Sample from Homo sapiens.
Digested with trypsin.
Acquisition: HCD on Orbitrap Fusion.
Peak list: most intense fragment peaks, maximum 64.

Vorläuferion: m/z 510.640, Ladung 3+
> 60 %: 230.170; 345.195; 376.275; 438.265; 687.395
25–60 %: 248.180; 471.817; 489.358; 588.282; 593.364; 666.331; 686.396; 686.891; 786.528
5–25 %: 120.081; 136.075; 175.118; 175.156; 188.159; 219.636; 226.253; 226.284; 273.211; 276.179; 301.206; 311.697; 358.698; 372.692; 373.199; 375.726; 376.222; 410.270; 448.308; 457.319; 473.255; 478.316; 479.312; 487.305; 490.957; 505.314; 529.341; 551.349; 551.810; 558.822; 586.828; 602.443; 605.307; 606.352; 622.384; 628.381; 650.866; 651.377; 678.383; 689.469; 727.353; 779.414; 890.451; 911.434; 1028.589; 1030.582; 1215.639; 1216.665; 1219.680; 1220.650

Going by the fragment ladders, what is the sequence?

With m/z 510.640 and charge 3+, the precursor has a neutral mass of 1528.898 Da.

y ions, from the C-terminus, starting at water plus a proton (19.018):
y1 376.275: +357.257 = K(+229.16)
y2 489.358: +113.083 = L/I
y3 602.443: +113.085 = L/I
y4 689.469: +87.026 = S
y5 786.528: +97.059 = P
From the final y ion to the full peptide (MH+): 743.38 = an unassigned stretch

b ladder as read from the N-terminus, with a proton (1.007) as the base:
b1 345.195: +344.188 = tentatively D, after taking off the terminal +229.16
b2 473.255: +128.060 = Q
b3 588.282: +115.027 = D

b 588.282 plus y 786.528 differs from the neutral mass plus two protons by 156.10 = R

Combined: (344.188 Da)QDRPSLLK[+229.1629]. These steps give only the mass of each gap. I and L are not distinguished.

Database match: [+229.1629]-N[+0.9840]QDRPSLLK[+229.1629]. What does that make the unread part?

344.188: [+229.1629]-N[+0.9840], 344.190 by calculation
The whole peptide comes to 1528.898 Da, against 1528.898 measured.

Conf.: 99%
What each peak is:
376.275 y1+
489.358 y2+
602.443 y3+
689.469 y4+
786.528 y5+
471.817 y6++
593.364 y8++
345.195 b1+
473.255 b2+
588.282 b3+
372.692 b4++
727.353 b4-NH3+
911.434 b6-NH3+
230.170 intact tag